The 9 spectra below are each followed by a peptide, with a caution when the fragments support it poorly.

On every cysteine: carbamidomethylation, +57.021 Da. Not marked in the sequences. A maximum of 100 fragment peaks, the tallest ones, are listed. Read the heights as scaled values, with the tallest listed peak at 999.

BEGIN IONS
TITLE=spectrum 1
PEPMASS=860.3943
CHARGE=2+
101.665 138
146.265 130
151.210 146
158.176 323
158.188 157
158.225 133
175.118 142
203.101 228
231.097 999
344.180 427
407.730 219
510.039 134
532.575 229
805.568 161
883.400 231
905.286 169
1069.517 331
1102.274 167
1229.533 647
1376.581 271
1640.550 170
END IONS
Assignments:
- 175.118: y1 +R
- 883.400: y7
- 1229.533: y10 +CSV
- 231.097: b2 +TE
- 344.180: b3 +L
- 203.101: a2
Ranked matches:
- TELFCSVNCLSAYR: 90%

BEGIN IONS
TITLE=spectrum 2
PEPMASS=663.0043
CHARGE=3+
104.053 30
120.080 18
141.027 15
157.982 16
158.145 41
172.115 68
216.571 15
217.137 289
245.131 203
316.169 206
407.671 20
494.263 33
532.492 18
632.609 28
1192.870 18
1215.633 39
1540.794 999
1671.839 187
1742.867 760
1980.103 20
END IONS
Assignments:
- 494.263: y8^2
- 1215.633: y10 +LD
- 1540.794: y13 +PID
- 1671.839: y14 +M
- 1742.867: y15 +A
- 245.131: b2 +ML
- 316.169: b3 +A
- 217.137: a2
- 104.053: imm(M)
Ranked matches:
- MLAMPIDLDTLSPEERR: 90%

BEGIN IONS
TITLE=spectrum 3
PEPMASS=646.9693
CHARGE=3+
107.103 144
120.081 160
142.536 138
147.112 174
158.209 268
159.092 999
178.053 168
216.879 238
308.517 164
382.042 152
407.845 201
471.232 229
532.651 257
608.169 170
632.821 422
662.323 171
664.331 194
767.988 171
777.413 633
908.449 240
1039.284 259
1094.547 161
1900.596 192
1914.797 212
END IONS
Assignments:
- 147.112: y1 +K
- 664.331: y5
- 777.413: y6 +L
- 908.449: y7 +M
- 159.092: imm(W)
Ranked matches:
- ENDKQETWMLM[Oxidation]ELQK: 90%

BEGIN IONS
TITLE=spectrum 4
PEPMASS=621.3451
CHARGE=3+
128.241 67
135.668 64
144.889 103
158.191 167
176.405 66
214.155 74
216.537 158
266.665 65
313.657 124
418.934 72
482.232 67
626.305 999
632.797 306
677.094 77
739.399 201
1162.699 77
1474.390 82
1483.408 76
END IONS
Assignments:
- 626.305: y5
- 313.657: y5^2
- 739.399: y6 +L
- 482.232: b4-NH3
- 214.155: a2
Ranked matches:
- QIQELVEAIVLPMNHK: 60%

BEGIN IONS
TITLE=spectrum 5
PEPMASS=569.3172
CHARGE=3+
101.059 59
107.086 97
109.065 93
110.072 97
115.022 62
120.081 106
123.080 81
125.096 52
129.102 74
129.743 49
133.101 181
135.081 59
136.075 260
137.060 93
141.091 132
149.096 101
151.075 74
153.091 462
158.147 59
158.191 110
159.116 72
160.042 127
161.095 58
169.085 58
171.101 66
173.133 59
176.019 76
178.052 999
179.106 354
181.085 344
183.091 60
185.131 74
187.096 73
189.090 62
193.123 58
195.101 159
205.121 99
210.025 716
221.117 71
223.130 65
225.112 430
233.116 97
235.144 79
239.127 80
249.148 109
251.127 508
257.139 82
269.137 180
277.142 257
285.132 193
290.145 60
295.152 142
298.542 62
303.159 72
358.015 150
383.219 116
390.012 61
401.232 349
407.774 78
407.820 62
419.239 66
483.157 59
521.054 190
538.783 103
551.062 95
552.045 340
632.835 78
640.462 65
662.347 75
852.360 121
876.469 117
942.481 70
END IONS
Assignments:
- 205.121: y3^2 +PHR
- 383.219: y6^2 +DLK
- 129.102: b2^2 +KK
- 295.152: y2-NH3
- 110.072: imm(H)
- 120.081: imm(F)
- 136.075: imm(Y)
Ranked matches:
- KKYLSSFSDLKPHR: 60%

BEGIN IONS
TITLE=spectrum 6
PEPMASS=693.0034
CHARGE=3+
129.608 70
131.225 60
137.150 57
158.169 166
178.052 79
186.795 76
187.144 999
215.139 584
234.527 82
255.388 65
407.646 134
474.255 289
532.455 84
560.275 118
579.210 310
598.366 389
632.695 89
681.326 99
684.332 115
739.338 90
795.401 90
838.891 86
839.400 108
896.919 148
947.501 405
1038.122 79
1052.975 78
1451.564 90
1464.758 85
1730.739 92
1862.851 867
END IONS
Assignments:
- 598.366: y5
- 947.501: y8 +PHD
- 474.255: y8^2
- 681.326: y12^2
- 838.891: y15^2 +SLD
- 1862.851: y17 +AD
- 215.139: b2 +TL
- 187.144: a2
- 839.400: y15^2 M+1
Ranked matches:
- TLADSLDNANDPHDPIVNR: 90%

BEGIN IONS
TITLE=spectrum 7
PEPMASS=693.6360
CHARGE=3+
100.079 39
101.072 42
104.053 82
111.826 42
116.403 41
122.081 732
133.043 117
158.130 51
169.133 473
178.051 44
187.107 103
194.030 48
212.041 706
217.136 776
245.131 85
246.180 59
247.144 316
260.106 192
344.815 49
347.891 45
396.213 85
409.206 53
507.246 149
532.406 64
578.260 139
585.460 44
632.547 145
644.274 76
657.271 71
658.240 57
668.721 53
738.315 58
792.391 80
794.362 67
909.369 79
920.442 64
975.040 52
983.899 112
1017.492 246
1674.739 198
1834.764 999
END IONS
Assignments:
- 246.180: y2 +VK
- 578.260: y5 +GCD
- 792.391: y7 +TI
- 920.442: y9 +GA
- 1017.492: y10 +P
- 794.362: y14^2
- 1674.739: y15 +S
- 1834.764: y16 +C
- 245.131: b2 +LM
- 909.369: y16-NH3^2
- 217.136: a2
- 104.053: imm(M)
- 133.043: imm(C(cam))
Ranked matches:
- LMCSLCHCPGATIGCDVK: 90%

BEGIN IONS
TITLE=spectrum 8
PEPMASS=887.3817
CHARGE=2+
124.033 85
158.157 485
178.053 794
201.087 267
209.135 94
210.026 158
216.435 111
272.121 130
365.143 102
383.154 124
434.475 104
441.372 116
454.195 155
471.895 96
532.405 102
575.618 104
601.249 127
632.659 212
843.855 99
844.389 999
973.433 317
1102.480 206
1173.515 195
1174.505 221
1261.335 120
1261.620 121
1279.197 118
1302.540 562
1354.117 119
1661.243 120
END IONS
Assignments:
- 844.389: y7
- 973.433: y8 +E
- 1102.480: y9 +E
- 1173.515: y10 +A
- 1302.540: y11 +E
- 201.087: b2 +EA
- 601.249: b6
- 383.154: b4-H2O
- 454.195: b5-H2O
- 272.121: int. AEA
Ranked matches:
- EAEAAEAEEPWGEEAR: 90%

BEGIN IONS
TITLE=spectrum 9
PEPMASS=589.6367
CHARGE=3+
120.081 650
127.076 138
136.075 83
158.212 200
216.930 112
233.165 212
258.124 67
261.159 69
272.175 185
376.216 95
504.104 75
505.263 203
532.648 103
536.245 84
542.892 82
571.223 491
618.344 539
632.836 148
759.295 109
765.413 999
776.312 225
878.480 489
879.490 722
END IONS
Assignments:
- 376.216: y4
- 505.263: y5 +E
- 618.344: y6 +L
- 765.413: y7 +F
- 776.312: b7
- 258.124: b2-H2O
- 759.295: b7-NH3
- 233.165: int. LF-CO
- 261.159: int. LF
- 120.081: imm(F)
Ranked matches:
- QFAEENGLLFLEASAK: 90%

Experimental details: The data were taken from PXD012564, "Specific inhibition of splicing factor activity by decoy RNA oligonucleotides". Sample from Homo sapiens. The proteins were cleaved with trypsin. Instrument used: Q Exactive. Charge deconvolution was applied to those fragments whose charge was readable.